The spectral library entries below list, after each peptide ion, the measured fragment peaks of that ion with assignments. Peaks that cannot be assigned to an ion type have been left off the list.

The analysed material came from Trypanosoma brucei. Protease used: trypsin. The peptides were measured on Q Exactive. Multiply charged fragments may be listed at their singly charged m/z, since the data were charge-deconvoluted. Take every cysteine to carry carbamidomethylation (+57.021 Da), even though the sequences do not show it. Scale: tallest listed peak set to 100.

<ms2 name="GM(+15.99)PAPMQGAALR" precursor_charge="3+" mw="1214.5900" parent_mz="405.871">
<Mz>101.071 104.053 158.092 175.119 205.064 288.203 359.240 373.153 422.228 470.207 487.298 598.334 615.359 843.452</Mz>
<rel_int>38 32 17 100 18 18 41 25 16 21 100 33 48 24</rel_int>
<annotation>"immonium Q" "immonium M" "y1-NH3" "y1" "b2" "y2" "y3" "b4" "y8²⁺" "b5" "y5" "y6-NH3" "y6" "y8"</annotation>
</ms2>
Confidence: 99%

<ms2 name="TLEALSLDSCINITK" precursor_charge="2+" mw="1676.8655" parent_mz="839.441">
<Mz>102.056 129.103 130.087 133.043 147.113 187.145 197.129 215.139 248.162 314.173 344.183 397.209 415.220 475.289 730.392 835.437 1063.548 1150.578 1263.664</Mz>
<rel_int>13 48 18 18 31 100 10 74 19 14 36 15 40 23 12 29 24 81 17</rel_int>
<annotation>"immonium E" "y1-H2O" "y1-NH3" "immonium C(cam)" "y1" "a2" "b2-H2O" "b2" "y2" "internal-LEA" "b3" "b4-H2O" "b4" "y4" "y6-H2O" "y7" "y9" "y10" "y11"</annotation>
</ms2>
Confidence: 99%

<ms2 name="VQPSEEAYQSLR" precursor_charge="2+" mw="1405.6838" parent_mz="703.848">
<Mz>101.072 136.076 175.119 211.108 228.134 314.137 666.360 737.391 866.431 995.486 1082.510 1179.566</Mz>
<rel_int>2 14 16 10 17 2 3 7 3 5 14 100</rel_int>
<annotation>"immonium Q" "immonium Y" "y1" "b2-NH3" "b2" "internal-PSE" "y5" "y6" "y7" "y8" "y9" "y10"</annotation>
</ms2>
Confidence: 99%

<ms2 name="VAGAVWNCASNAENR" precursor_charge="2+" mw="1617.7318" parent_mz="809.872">
<Mz>102.056 143.118 159.092 171.113 175.119 200.103 228.135 271.176 286.155 289.163 299.172 346.117 370.247 398.240 418.202 489.246 603.282 690.320 761.354 921.385 1018.406 1035.426 1204.473 1221.509 1320.573</Mz>
<rel_int>5 8 12 12 9 13 36 33 5 12 64 5 10 9 6 7 5 17 29 39 14 69 6 100 22</rel_int>
<annotation>"immonium E" "a2" "immonium W" "b2" "y1" "internal-AGA" "b3" "a4" "internal-VW" "y2" "b4" "internal-NCA" "a5" "b5" "y3" "y4" "y5" "y6" "y7" "y8" "y9-NH3" "y9" "y10-NH3" "y10" "y11"</annotation>
</ms2>
Confidence: 99%

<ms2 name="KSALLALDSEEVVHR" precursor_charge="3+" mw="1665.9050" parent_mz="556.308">
<Mz>102.055 110.072 158.093 175.119 312.179 411.246 510.316 513.341 584.377 621.348 639.360 697.459 768.402 812.488 855.433 970.461 1083.545 1154.580</Mz>
<rel_int>48 44 13 73 47 100 91 34 78 31 94 22 41 33 82 76 29 18</rel_int>
<annotation>"immonium E" "immonium H" "y1-NH3" "y1" "y2" "y3" "y4" "b5" "b6" "y5-H2O" "y5" "b7" "y6" "b8" "y7" "y8" "y9" "y10"</annotation>
</ms2>
Confidence: 99%